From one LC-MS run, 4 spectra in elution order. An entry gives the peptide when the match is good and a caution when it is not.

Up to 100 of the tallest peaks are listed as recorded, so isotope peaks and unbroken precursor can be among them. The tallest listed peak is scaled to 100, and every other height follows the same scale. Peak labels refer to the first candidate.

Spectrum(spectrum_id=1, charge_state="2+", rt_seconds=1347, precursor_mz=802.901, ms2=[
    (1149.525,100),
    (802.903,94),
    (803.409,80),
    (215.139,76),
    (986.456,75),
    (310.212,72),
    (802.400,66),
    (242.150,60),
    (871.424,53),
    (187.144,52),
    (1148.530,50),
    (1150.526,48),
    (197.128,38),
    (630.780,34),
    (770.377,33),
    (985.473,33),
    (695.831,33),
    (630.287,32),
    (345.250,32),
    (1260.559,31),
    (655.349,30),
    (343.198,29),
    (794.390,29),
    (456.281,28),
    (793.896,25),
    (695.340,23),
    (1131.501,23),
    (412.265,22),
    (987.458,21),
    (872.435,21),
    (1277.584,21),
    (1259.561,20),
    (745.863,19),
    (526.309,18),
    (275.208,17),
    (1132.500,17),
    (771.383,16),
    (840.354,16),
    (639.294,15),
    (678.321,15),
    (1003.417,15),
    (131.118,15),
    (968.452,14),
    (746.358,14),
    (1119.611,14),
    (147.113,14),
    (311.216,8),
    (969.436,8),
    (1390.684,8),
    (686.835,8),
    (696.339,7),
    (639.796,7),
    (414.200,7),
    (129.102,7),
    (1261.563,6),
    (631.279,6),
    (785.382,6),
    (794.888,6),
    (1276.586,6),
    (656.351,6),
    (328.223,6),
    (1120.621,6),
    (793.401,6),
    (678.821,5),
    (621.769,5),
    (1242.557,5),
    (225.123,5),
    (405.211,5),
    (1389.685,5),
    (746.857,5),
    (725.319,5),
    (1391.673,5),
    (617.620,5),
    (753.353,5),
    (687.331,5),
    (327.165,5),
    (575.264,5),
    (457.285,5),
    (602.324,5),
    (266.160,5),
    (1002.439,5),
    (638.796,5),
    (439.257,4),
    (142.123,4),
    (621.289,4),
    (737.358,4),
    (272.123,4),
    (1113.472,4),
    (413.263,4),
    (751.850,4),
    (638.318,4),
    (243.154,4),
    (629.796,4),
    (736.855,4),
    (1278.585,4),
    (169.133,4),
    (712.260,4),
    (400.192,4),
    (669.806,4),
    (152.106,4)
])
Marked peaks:
* 129.102 = y1-H2O
* 147.113 = y1
* 187.144 = a2
* 197.128 = b2-H2O
* 215.139 = b2
* 242.150 = internal LQ
* 243.154 = internal LQ 13C
* 266.160 = internal HK
* 275.208 = y2
* 310.212 = b3-H2O
* 311.216 = b3-H2O 13C
* 328.223 = b3
* 343.198 = internal TLQ
* 405.211 = internal LQY
* 412.265 = y3
* 439.257 = b4-NH3
* 456.281 = b4
* 457.285 = b4 13C
* 526.309 = y4
* 602.324 = b5-NH3
* 629.796 = y10-H2O^2
* 630.287 = y10-NH3^2
* 638.318 = y5-NH3
* 638.796 = y10^2
* 639.294 = y10^2 13C
* 639.796 = y10^2 13C2
* 655.349 = y5
* 656.351 = y5 13C
* 686.835 = y11-NH3^2
* 687.331 = y11-NH3^2 13C
* 695.340 = y11^2
* 736.855 = y12-H2O^2
* 737.358 = y12-NH3^2
* 745.863 = y12^2
* 746.358 = y12^2 13C
* 746.857 = y12^2 13C2
* 753.353 = y6-NH3
* 770.377 = y6
* 771.383 = y6 13C
* 793.401 = precursor-H2O^2
* 793.896 = precursor-NH3^2
* 871.424 = y7
* 872.435 = y7 13C
* 968.452 = y8-NH3
* 985.473 = y8
* 1131.501 = y9-NH3
* 1132.500 = y9-NH3 13C
* 1148.530 = y9
* 1149.525 = y9 13C
* 1150.526 = y9 13C2
* 1259.561 = y10-NH3
* 1260.559 = y10-NH3 13C
* 1261.563 = y10-NH3 13C2
* 1276.586 = y10
* 1277.584 = y10 13C
* 1278.585 = y10 13C2
* 1389.685 = y11
* 1390.684 = y11 13C
Possible identities:
  LTLQYNTDENHKK with an M+1 precursor | 0.50
  LTLQYN(deam)TDENHKK | 0.35
The extra dalton could be deamidation or an isotope peak.

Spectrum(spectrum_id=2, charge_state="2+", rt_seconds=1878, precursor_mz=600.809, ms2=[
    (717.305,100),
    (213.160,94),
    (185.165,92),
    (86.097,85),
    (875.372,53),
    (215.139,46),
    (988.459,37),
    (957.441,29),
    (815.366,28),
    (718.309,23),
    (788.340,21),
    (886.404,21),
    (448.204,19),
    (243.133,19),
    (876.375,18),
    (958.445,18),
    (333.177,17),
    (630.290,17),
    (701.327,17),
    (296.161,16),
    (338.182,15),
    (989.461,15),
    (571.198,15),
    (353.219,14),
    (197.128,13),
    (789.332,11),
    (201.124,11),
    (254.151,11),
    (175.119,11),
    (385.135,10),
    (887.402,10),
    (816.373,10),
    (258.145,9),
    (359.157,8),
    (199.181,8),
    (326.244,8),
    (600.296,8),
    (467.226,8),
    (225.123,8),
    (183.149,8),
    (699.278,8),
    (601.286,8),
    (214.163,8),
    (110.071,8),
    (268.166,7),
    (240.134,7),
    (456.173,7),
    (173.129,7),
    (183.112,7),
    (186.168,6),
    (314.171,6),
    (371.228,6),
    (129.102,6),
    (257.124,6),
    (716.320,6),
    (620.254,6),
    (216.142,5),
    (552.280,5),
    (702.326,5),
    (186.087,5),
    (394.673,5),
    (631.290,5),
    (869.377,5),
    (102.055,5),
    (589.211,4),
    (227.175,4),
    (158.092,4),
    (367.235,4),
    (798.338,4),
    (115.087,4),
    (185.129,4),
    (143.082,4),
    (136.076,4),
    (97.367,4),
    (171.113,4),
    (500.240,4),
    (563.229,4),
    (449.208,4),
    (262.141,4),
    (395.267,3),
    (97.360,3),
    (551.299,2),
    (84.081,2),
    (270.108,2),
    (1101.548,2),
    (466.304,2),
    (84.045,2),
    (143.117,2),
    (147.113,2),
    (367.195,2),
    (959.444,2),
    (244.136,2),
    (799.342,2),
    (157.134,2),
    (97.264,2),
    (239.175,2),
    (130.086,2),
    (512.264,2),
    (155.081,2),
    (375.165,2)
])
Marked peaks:
* 84.081 = immonium K-NH3
* 86.097 = immonium L/I
* 129.102 = y1-H2O
* 130.086 = y1-NH3
* 147.113 = y1
* 155.081 = internal PG
* 173.129 = internal IS-CO
* 183.112 = internal IS-H2O
* 185.165 = a2
* 186.168 = a2 13C
* 199.181 = internal LI-CO
* 201.124 = internal IS
* 213.160 = b2
* 214.163 = b2 13C
* 227.175 = internal LI
* 262.141 = y2
* 270.108 = internal PGD
* 326.244 = b3
* 333.177 = y3
* 359.157 = y7^2
* 385.135 = internal PGDN(deam)
* 394.673 = y8^2
* 395.267 = b4-H2O
* 448.204 = y4
* 449.208 = y4 13C
* 456.173 = internal PGDN(deam)A
* 466.304 = b5-H2O
* 563.229 = y5
* 571.198 = internal PGDN(deam)AD
* 620.254 = y6
* 717.305 = y7
* 718.309 = y7 13C
* 788.340 = y8
* 875.372 = y9
* 876.375 = y9 13C
* 988.459 = y10
* 989.461 = y10 13C
* 1101.548 = y11
Possible identities:
  VLISAPGDN(deam)ADK | 0.99
Calculated mass: 1199.6034 Da; Protein match: Glyceraldehyde-3-phosphate dehydrogenase (Pden_4465, A1BAI5)

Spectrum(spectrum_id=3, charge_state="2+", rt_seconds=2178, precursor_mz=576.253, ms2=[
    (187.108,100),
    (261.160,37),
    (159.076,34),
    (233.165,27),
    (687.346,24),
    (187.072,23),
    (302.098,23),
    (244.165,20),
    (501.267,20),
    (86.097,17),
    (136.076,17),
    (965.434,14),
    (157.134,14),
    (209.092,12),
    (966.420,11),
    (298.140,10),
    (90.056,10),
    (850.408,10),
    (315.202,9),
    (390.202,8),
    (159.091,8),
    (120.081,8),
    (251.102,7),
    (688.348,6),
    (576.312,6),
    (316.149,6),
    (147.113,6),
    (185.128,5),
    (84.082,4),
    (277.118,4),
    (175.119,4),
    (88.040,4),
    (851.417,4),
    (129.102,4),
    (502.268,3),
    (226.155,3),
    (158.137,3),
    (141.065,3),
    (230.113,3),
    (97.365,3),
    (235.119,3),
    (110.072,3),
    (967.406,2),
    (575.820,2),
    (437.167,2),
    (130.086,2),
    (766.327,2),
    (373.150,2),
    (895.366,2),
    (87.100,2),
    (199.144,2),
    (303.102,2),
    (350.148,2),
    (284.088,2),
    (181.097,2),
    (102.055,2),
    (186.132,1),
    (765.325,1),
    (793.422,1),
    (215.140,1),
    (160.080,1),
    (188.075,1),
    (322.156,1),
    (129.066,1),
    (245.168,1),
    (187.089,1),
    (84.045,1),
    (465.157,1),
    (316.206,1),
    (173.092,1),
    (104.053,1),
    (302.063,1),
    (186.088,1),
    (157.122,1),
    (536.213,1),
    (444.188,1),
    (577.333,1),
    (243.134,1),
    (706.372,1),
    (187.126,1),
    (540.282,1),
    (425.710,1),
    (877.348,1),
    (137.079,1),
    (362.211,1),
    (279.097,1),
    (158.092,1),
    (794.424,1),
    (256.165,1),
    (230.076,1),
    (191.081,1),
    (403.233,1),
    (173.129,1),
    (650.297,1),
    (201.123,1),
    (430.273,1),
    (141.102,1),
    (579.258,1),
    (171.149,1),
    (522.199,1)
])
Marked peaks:
* 84.045 = immonium E-H2O
* 84.082 = immonium K-NH3
* 88.040 = a1
* 102.055 = immonium E
* 129.102 = y1-H2O
* 130.086 = y1-NH3
* 136.076 = immonium Y
* 137.079 = immonium Y 13C
* 147.113 = y1
* 159.076 = a2
* 159.091 = immonium W
* 160.080 = a2 13C
* 187.072 = b2
* 226.155 = y2-H2O
* 244.165 = y2
* 245.168 = y2 13C
* 284.088 = b3-H2O
* 298.140 = internal EAP
* 302.098 = b3
* 303.102 = b3 13C
* 315.202 = y3
* 316.206 = y3 13C
* 373.150 = internal WGE
* 425.710 = y7^2
* 437.167 = a4
* 444.188 = internal WGEA
* 465.157 = b4
* 501.267 = y5
* 502.268 = y5 13C
* 522.199 = internal DYWG
* 536.213 = internal ADYW
* 687.346 = y6
* 688.348 = y6 13C
* 850.408 = y7
* 851.417 = y7 13C
* 965.434 = y8
Possible identities:
  N(deam)ADYWGEAPK | 0.98
Calculated mass: 1150.4931 Da; Protein match: Extracellular solute-binding protein, family 5 (Pden_1671, A1B2M4)

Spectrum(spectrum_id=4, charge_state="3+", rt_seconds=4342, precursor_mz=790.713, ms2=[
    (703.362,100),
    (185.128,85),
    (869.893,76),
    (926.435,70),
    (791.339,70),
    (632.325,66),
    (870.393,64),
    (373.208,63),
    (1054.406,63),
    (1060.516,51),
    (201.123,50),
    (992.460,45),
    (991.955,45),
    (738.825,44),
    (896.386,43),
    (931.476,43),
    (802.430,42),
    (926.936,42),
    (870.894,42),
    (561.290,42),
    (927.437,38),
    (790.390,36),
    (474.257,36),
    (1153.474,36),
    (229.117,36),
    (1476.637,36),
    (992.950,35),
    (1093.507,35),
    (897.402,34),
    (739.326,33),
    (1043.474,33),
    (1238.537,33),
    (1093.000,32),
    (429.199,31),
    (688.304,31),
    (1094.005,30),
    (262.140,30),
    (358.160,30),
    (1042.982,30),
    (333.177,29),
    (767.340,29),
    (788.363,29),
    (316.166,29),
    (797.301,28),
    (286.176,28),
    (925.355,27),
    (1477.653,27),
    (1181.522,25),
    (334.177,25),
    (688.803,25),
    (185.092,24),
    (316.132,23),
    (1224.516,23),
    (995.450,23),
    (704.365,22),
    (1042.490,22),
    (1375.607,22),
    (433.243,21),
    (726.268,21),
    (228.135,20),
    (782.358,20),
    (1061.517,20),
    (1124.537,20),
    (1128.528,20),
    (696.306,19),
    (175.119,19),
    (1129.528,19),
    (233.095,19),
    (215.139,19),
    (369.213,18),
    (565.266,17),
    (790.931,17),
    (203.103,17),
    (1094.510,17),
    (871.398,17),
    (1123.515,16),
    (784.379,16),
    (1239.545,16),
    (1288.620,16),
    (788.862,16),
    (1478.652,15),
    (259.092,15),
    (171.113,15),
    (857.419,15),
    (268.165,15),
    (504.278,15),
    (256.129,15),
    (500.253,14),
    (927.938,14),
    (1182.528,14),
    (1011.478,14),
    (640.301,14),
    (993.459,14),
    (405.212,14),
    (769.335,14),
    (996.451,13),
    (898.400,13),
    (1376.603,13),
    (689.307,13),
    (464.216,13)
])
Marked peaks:
* 185.128 = b2
* 262.140 = y2
* 268.165 = b3-H2O
* 286.176 = b3
* 333.177 = y3
* 369.213 = b4-H2O
* 464.216 = y4
* 500.253 = b5-H2O
* 565.266 = y5
* 688.304 = y12^2
* 688.803 = y12^2 13C
* 689.307 = y12^2 13C2
* 696.306 = y6
* 738.825 = y13^2
* 739.326 = y13^2 13C
* 767.340 = y7
* 784.379 = precursor-H2O^3
* 788.363 = y14^2
* 788.862 = y14^2 13C
* 869.893 = y15^2
* 870.393 = y15^2 13C
* 870.894 = y15^2 13C2
* 871.398 = y15^2 13C3
* 896.386 = y8
* 926.435 = y16^2
* 926.936 = y16^2 13C
* 927.437 = y16^2 13C2
* 927.938 = y16^2 13C3
* 991.955 = y17^2
* 992.460 = y17^2 13C
* 995.450 = y9
* 996.451 = y9 13C
* 1042.490 = y18^2
* 1093.000 = y19^2
* 1093.507 = y19^2 13C
* 1094.005 = y19^2 13C2
* 1094.510 = y19^2 13C3
* 1123.515 = y10
* 1128.528 = y20^2
* 1238.537 = y11
* 1239.545 = y11 13C
* 1375.607 = y12
* 1376.603 = y12 13C
* 1476.637 = y13
* 1477.653 = y13 13C
* 1478.652 = y13 13C2
Possible identities:
  LATTMIYVTHDQVEAMTMADK with an M+1 precursor | 0.99
Calculated mass: 2368.1113 Da; Protein match: Mannitol ABC transporter ATP-binding protein / sorbitol ABC transporter ATP-binding protein (Pden_4178, A1B9P8)

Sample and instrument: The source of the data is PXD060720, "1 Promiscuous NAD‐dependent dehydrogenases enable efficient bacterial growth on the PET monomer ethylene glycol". The sample was sourced from Paracoccus denitrificans SD1. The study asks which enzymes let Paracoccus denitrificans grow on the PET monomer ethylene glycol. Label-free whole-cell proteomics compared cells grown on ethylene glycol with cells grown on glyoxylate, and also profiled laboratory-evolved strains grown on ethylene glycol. Enzyme used for proteolysis: trypsin. Instrument used: Orbitrap Exploris 480. Fragmentation used: HCD.